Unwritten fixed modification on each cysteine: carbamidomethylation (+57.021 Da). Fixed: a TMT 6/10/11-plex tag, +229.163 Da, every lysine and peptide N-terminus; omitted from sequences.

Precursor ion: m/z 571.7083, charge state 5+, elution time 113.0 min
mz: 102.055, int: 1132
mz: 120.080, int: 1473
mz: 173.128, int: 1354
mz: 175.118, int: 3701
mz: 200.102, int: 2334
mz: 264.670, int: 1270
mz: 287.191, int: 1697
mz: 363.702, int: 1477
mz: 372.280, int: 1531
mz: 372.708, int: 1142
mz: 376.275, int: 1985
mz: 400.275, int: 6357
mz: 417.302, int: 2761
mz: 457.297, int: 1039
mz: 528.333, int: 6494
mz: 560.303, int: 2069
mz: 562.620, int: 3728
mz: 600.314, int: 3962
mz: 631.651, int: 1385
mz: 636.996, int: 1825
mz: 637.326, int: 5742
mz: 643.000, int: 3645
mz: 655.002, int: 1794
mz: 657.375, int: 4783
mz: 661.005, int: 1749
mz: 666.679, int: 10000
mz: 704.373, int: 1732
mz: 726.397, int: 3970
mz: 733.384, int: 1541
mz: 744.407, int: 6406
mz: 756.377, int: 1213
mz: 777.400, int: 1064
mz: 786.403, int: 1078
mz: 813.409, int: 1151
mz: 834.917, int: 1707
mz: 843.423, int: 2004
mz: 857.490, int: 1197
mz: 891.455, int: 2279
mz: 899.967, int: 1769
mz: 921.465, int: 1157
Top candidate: GLQESLAQLNSHLDRQVEEFRR (confidence 99%)
PTMs: only the fixed ones | Error: +0.1 ppm | Matched intensity: 74% | Source protein: Apolipoprotein A-IV (APOA4, M3W955) | Organism: Felis catus | Order taken from the database: S11-D14, R15-R21
Peak labels: 666.68 [y16+++]; 528.33 [b3]; 744.41 [b5]; 400.28 [b2]; 657.38 [b4]; 726.40 [b5-H2O]; 600.31 [y14+++]; 562.62 [y13+++]; 175.12 [y1]; 643.00 [y15+++]; 200.10 [internal AQ]; 891.46 [y14-NH3++]; 560.30 [y8++]; 843.42 [y13++]; 899.97 [y14++]; 704.37 [y17+++]; 834.92 [y13-NH3++]; 287.19 [b1]; 733.38 [y18+++]; 372.28 [a2]; 120.08 [Imm-F]; 857.49 [b6]; 102.06 [Imm-E]; 786.40 [y12++]; 777.40 [y12-H2O++]

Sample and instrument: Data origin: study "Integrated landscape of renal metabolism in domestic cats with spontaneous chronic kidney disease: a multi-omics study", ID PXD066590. The material is from Felis catus. Sample conditions: material: kidney medulla. The peptides come from proteins digested with trypsin. Which instrument? Orbitrap Fusion Lumos.